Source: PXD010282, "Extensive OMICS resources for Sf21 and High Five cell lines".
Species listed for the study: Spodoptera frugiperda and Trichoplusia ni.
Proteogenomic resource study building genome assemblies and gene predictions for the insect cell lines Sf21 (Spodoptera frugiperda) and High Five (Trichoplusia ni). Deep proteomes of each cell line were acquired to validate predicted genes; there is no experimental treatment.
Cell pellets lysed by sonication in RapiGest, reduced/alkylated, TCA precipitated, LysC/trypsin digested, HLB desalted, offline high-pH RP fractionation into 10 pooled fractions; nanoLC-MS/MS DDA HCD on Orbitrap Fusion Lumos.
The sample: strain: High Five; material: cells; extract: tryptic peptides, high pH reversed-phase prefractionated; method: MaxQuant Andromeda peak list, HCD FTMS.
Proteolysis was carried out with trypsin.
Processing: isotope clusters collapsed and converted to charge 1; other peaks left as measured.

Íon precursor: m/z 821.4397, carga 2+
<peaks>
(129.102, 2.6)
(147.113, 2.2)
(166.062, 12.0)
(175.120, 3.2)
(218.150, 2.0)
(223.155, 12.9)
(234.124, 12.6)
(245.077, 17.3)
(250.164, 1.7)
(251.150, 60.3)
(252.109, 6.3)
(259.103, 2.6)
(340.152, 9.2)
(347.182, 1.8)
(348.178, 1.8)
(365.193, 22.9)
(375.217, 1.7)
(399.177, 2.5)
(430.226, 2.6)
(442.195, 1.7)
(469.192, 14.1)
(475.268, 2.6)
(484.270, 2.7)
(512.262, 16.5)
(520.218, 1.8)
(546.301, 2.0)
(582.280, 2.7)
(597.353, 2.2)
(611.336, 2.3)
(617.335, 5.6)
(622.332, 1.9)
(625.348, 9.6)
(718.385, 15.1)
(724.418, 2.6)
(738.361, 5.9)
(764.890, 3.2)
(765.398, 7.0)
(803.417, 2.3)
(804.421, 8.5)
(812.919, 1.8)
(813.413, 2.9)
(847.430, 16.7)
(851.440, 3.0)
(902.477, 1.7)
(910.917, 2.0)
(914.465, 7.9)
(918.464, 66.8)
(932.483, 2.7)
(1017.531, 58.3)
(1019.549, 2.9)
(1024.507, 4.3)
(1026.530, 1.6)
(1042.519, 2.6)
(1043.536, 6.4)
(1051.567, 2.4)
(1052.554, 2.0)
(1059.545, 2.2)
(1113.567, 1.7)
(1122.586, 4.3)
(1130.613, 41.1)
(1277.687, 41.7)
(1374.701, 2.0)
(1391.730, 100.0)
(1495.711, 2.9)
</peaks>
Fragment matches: 175.12 = y1, 475.27 = y5, 546.30 = y6, 617.34 = y7, 718.39 = y8, 847.43 = y9, 918.46 = y10, 1017.53 = y11, 1130.61 = y12, 1277.69 = y13, 1391.73 = y14, 764.89 = y15^2, 251.15 = b2, 365.19 = b3, 512.26 = b4, 625.35 = b5, 724.42 = b6, 1374.70 = y14-NH3, 347.18 = b3-H2O, 223.16 = a2, 484.27 = a4, 597.35 = a5, 812.92 = precursor-NH3^2, 252.11 = HN internal, 399.18 = HNF internal, 813.41 = precursor-NH3^2 iso1
Suggested sequence: LHNFLVAETAAGGVSR
Match confidence: almost certain, 99%
Modifications: none | Precursor error: +0.8 ppm | Order not fixed by the main ion series: G12-S15